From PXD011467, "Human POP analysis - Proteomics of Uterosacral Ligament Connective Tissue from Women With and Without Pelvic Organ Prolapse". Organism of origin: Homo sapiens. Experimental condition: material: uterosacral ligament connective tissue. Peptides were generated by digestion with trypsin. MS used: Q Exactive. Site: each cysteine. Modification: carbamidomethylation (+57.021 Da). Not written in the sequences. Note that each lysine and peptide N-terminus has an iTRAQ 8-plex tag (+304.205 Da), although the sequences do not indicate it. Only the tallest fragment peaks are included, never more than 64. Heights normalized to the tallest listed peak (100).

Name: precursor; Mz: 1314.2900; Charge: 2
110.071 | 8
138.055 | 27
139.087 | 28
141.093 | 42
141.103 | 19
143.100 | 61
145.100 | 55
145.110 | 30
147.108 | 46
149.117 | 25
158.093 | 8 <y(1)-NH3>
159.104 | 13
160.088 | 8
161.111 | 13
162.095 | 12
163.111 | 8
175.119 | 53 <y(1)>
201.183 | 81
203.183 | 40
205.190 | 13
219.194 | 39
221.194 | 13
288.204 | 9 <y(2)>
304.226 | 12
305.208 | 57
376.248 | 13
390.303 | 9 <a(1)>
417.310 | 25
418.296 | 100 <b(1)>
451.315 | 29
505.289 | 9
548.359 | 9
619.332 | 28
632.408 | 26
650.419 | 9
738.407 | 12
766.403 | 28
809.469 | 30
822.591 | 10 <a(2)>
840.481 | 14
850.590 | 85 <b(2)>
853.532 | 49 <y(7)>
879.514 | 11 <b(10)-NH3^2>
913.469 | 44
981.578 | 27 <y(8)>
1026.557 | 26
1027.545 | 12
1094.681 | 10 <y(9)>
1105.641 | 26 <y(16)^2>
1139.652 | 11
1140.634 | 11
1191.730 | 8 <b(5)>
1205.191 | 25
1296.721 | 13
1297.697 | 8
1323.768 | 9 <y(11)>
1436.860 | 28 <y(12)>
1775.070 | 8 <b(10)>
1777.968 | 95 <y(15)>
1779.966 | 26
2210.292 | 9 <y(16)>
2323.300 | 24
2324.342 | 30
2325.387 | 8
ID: LKPEDITQIQPQQLVLR - 99%
Modified residues: only the fixed ones
Formula: C104[13C]14H203N31[15N]2O33
Calculated mass: 2626.5631 Da
Precursor mass error: +0.9 ppm
Share of listed intensity explained: 33%
Bonds covered: 9 of 16
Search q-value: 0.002
From protein: Integrin beta-1 (ITGB1, P05556)
Position in protein: 106-122
Organism: Homo sapiens